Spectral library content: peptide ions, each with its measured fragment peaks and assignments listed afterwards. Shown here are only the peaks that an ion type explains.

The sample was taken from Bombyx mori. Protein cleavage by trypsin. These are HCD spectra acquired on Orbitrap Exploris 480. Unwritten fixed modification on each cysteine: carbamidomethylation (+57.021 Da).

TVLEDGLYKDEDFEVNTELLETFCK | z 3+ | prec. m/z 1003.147
307.145	100% <y2>
314.210	37% <b3>
454.215	58% <y3>
555.263	98% <y4>
684.307	92% <y5>
797.394	93% <y6>
910.477	79% <y7>
1039.520	57% <y8>
1140.565	60% <y9>
1237.590	35% <y10-NH3>
1254.615	79% <y10>
1353.677	30% <y11>
1378.651	55% <b12>
1654.765	34% <b14>
Posterior probability: 99%